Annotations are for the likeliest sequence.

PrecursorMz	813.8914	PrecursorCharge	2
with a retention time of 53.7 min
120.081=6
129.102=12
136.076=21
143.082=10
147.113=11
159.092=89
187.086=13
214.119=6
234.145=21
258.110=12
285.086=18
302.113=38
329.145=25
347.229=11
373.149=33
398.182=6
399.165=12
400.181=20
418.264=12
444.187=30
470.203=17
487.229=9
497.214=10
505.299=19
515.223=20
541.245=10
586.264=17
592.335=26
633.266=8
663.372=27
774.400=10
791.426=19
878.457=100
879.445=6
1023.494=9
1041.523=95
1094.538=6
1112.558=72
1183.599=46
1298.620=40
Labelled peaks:
m/z 878.457: y9+
m/z 1041.523: y10+
m/z 159.092: imm W
m/z 1112.558: y11+
m/z 1183.599: y12+
m/z 1298.620: y13+
m/z 302.113: internal-WD
m/z 373.149: internal-AWD
m/z 444.187: b4+
m/z 663.372: y7+
m/z 592.335: y6+
m/z 234.145: y2+
m/z 136.076: imm Y
m/z 515.223: b5+
m/z 791.426: y8+
m/z 505.299: y5+
m/z 586.264: b6+
m/z 258.110: internal-DAA
m/z 129.102: y1-H2O+
m/z 418.264: y4+
m/z 347.229: y3+
m/z 147.113: y1+
m/z 774.400: y8-NH3+
m/z 497.214: b5-H2O+
m/z 143.082: b2+
m/z 487.229: a5+
m/z 1094.538: y11-H2O+
Proposed peptide: AAWDAAYSQASSALSK
Posterior probability: 0.99
Error: -0.2 ppm
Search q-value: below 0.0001
Protein's organism: Sordaria macrospora
Specificity: one end was not made by the enzyme

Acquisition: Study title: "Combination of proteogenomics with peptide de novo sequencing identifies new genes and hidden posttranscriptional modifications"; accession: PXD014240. In terms of species, the sample is from Sordaria macrospora. Experimental condition: strain: R19027 (wild type); genotype: wild type; genome: PRJNA391581; material: mycelium; time: 7 days; medium: BMM liquid medium; method: trypsin digestion, pH 8. Proteins were digested with trypsin.